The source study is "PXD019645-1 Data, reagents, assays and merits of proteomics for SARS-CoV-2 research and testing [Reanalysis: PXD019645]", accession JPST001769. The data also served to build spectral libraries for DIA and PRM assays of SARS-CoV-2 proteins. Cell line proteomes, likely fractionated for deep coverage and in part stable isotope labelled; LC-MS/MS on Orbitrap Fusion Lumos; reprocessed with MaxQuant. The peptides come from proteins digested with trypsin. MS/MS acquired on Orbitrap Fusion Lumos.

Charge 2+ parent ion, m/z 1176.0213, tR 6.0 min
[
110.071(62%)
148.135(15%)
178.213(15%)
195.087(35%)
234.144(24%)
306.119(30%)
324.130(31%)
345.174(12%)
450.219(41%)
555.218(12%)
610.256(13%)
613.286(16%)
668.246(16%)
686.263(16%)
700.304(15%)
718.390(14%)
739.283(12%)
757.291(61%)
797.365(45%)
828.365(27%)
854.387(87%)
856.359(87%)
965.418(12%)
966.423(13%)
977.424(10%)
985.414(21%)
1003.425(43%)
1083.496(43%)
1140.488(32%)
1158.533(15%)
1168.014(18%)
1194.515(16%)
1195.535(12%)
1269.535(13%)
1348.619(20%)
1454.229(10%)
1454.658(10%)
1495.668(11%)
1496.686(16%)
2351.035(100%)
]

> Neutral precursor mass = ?
2350.028 Da, from (m/z − 1.00728) × 2.

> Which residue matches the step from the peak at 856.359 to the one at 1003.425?
They sit 147.066 apart, and that matches phenylalanine (F) (residue mass 147.068).

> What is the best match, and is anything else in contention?
HGESGSMAVFHQTQGPSYSESK
Match confidence: 0.99

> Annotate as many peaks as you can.
234.144 is y2; 450.219 is y4; 613.286 is y5; 700.304 is y6; 797.365 is y7; 854.387 is y8; 1083.496 is y10; 1348.619 is y12; 1495.668 is y13; 195.087 is b2; 324.130 is b3; 555.218 is b6; 686.263 is b7; 757.291 is b8; 856.359 is b9; 1003.425 is b10; 1140.488 is b11; 345.174 is y3-H2O; 965.418 is y9-NH3; 1194.515 is y11-NH3; 306.119 is b3-H2O; 668.246 is b7-H2O; 739.283 is b8-H2O; 985.414 is b10-H2O; 828.365 is a9; 2351.035 is parent; 110.071 is immonium H; 966.423 is y9-NH3 isotope

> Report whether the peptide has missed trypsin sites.
Zero missed sites.

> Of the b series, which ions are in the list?
b2, b3, b6, b7, b8, b9, b10 and b11.